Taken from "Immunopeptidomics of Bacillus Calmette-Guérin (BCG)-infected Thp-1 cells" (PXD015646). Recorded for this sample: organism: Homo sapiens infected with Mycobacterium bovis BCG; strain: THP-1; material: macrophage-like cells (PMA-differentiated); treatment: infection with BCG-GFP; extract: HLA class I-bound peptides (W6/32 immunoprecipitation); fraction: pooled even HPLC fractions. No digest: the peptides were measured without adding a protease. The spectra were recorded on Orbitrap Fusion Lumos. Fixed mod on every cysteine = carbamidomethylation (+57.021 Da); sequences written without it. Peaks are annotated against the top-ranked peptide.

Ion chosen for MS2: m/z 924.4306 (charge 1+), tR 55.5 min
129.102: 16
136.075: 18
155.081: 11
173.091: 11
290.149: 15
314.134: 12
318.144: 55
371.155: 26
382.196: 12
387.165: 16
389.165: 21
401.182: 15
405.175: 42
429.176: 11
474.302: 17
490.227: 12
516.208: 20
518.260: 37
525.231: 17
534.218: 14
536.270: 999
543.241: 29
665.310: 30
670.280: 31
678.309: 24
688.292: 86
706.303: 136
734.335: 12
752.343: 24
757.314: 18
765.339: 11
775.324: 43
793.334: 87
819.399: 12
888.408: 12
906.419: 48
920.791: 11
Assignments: 382.196 (y3 +YSL), 536.270 (y5 +PG), 665.310 (y6 +E), 752.343 (y7 +S), 173.091 (b2 +TA), 389.165 (b4 +SE), 543.241 (b6 +PG), 706.303 (b7 +Y), 793.334 (b8 +S), 518.260 (y5-H2O), 734.335 (y7-H2O), 371.155 (b4-H2O), 525.231 (b6-H2O), 688.292 (b7-H2O), 775.324 (b8-H2O), 678.309 (a7), 765.339 (a8), 906.419 (parent-H2O), 155.081 (int PG), 314.134 (int SEP), 318.144 (int PGY), 405.175 (int PGYS), 136.075 (immonium Y)
Ranked matches:
* TASEPGYSL - very strong, 99%
Mods: none
Calculated mass: 923.4236 Da
Error: -0.3 ppm
Bonds covered: 6 of 8
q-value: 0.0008
Protein match: Zinc finger protein 318 (ZNF318, Q5VUA4)
Observed mass: 923.423 Da
Residues the ladder does not order: T1-A2, P5-G6